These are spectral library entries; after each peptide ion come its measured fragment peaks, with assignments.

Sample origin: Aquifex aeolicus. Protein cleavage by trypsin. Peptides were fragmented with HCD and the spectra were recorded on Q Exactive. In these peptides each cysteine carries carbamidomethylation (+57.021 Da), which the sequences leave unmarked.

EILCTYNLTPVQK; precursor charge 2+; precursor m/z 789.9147
mz=175.119 int=0.23; mz=183.112 int=0.07; mz=185.164 int=0.14; mz=197.128 int=0.11 [int PV]
mz=199.180 int=0.19 [int IL-CO]; mz=213.159 int=0.08; mz=215.139 int=0.89 [a2]; mz=215.158 int=0.12
mz=225.123 int=0.15 [b2-H2O]; mz=227.175 int=0.25 [int IL]; mz=228.134 int=0.09 [int NL]; mz=234.090 int=0.07
mz=243.133 int=0.62 [b2]; mz=257.161 int=0.22 [y2-H2O]; mz=258.145 int=0.23 [y2-NH3]; mz=270.106 int=0.06
mz=274.122 int=0.14 [int LC]; mz=275.171 int=0.32 [y2]; mz=276.560 int=0.06; mz=281.220 int=0.07
mz=284.159 int=0.12; mz=285.601 int=0.06; mz=312.154 int=0.07; mz=325.187 int=0.16 [int PVQ]
mz=326.244 int=0.24; mz=338.207 int=0.21 [b3-H2O]; mz=356.219 int=0.15 [b3]; mz=399.147 int=0.11
mz=401.215 int=0.25; mz=403.164 int=0.07; mz=453.284 int=0.07 [y4-H2O]; mz=454.255 int=0.06
mz=471.293 int=1.00 [y4]; mz=472.243 int=0.11; mz=484.325 int=0.16; mz=498.235 int=0.08 [b4-H2O]
mz=523.286 int=0.10 [y9-H2O++]; mz=523.781 int=0.07 [y9-NH3++]; mz=554.331 int=0.07 [y5-H2O]; mz=572.342 int=0.36 [y5]
mz=666.330 int=0.07; mz=782.869 int=0.07; mz=799.465 int=0.28 [y7]; mz=806.389 int=0.08
mz=884.454 int=0.13; mz=894.421 int=0.08; mz=919.472 int=0.12; mz=962.530 int=0.41 [y8]
mz=964.501 int=0.08; mz=1013.502 int=0.18; mz=1047.526 int=0.08; mz=1063.576 int=0.52 [y9]
mz=1142.553 int=0.32; mz=1223.606 int=0.45 [y10]; mz=1255.627 int=0.27; mz=1334.668 int=0.13
mz=1336.690 int=0.19 [y11]; mz=1337.002 int=0.07; mz=1337.669 int=0.12; mz=1354.693 int=0.12
Probability correct: 99%

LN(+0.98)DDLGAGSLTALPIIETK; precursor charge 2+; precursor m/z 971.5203
mz=159.091 int=0.07; mz=171.113 int=0.04 [int LG]; mz=175.119 int=0.07; mz=201.123 int=0.08 [a2]
mz=211.144 int=0.06 [int LP]; mz=212.104 int=0.04; mz=215.139 int=0.04 [int LT]; mz=216.099 int=0.05 [int AGS]
mz=228.134 int=0.04; mz=229.118 int=0.14 [b2]; mz=242.150 int=0.05 [int LGA]; mz=243.134 int=0.05 [int IE]
mz=248.160 int=0.12 [y2]; mz=286.140 int=0.07 [int DLG]; mz=324.227 int=0.05 [int LPI]; mz=344.146 int=0.12 [b3]
mz=346.087 int=0.10 [int N(+0.98)DD]; mz=357.176 int=0.06 [int DLGA]; mz=359.192 int=0.11 [y3-H2O]; mz=377.203 int=0.08 [y3]
mz=401.168 int=0.04 [int DDLG]; mz=441.163 int=0.08 [b4-H2O]; mz=453.272 int=0.09 [int PIIE]; mz=459.172 int=0.32 [b4]
mz=472.206 int=0.05; mz=485.188 int=0.04; mz=490.286 int=0.15 [y4]; mz=495.290 int=0.05
mz=516.195 int=0.08; mz=526.249 int=0.04; mz=544.259 int=0.11 [a5]; mz=554.318 int=0.04 [int PIIET]
mz=572.257 int=0.07 [b5]; mz=587.231 int=0.08; mz=653.361 int=0.04; mz=655.302 int=0.05
mz=682.410 int=0.04 [y6-H2O]; mz=700.321 int=0.06 [b7]; mz=700.424 int=1.00 [y6]; mz=701.311 int=0.04
mz=739.324 int=0.04 [b8-H2O]; mz=786.388 int=0.10; mz=803.353 int=0.13; mz=808.349 int=0.05
mz=813.510 int=0.17 [y7]; mz=823.424 int=0.06; mz=826.364 int=0.05 [b9-H2O]; mz=839.379 int=0.05
mz=884.552 int=0.16 [y8]; mz=939.441 int=0.05 [b10-H2O]; mz=985.591 int=0.33 [y9]; mz=991.441 int=0.05
mz=1009.515 int=0.05; mz=1080.536 int=0.09; mz=1098.684 int=0.15 [y10]; mz=1112.525 int=0.04 [b12-NH3]
mz=1185.723 int=0.16 [y11]; mz=1190.527 int=0.05; mz=1237.562 int=0.07; mz=1242.732 int=0.49 [y12]
mz=1313.774 int=0.15 [y13]; mz=1370.790 int=0.46 [y14]; mz=1448.665 int=0.06; mz=1483.868 int=0.05 [y15]
Probability correct: 98%

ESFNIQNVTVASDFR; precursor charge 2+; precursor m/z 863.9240
mz=175.119 int=0.15 [y1]; mz=183.149 int=0.31; mz=197.129 int=0.08; mz=199.072 int=0.08 [b2-H2O]
mz=200.140 int=0.08; mz=204.134 int=0.12; mz=211.144 int=0.18; mz=214.154 int=0.11 [int IQ-CO]
mz=215.139 int=0.10; mz=242.149 int=0.09 [int IQ]; mz=243.135 int=0.10; mz=260.106 int=0.18
mz=262.118 int=0.25 [int FN]; mz=322.187 int=0.58 [y2]; mz=333.180 int=0.08; mz=342.131 int=0.09
mz=346.140 int=0.15 [b3-H2O]; mz=349.152 int=0.08 [int SFN]; mz=407.230 int=0.13; mz=415.160 int=0.12
mz=432.192 int=0.08; mz=439.181 int=0.18; mz=460.181 int=0.16 [b4-H2O]; mz=461.169 int=0.09 [b4-NH3]
mz=472.220 int=0.11; mz=478.195 int=0.17 [b4]; mz=524.244 int=0.16 [y4]; mz=526.257 int=0.08
mz=546.258 int=0.09; mz=552.268 int=0.14; mz=573.266 int=0.21 [b5-H2O]; mz=574.261 int=0.10
mz=591.274 int=0.12 [b5]; mz=595.282 int=0.39 [y5]; mz=596.297 int=0.08; mz=623.303 int=0.09
mz=665.341 int=0.10; mz=694.354 int=0.20 [y6]; mz=708.389 int=0.10; mz=736.386 int=0.26
mz=795.400 int=0.81 [y7]; mz=800.413 int=0.11; mz=801.416 int=0.16; mz=807.414 int=0.67
mz=837.424 int=0.09; mz=846.447 int=0.08; mz=849.469 int=0.11; mz=878.440 int=0.99
mz=894.468 int=0.26 [y8]; mz=991.522 int=0.15; mz=997.440 int=0.12; mz=1008.511 int=0.63 [y9]
mz=1062.571 int=0.15; mz=1066.536 int=0.10; mz=1111.481 int=0.21; mz=1118.575 int=0.08
mz=1119.543 int=0.23 [y10-NH3]; mz=1136.569 int=1.00 [y10]; mz=1224.570 int=0.15; mz=1249.654 int=0.23 [y11]
mz=1251.627 int=0.09; mz=1353.609 int=0.17; mz=1363.696 int=0.13 [y12]; mz=1516.767 int=0.41
Probability correct: 99%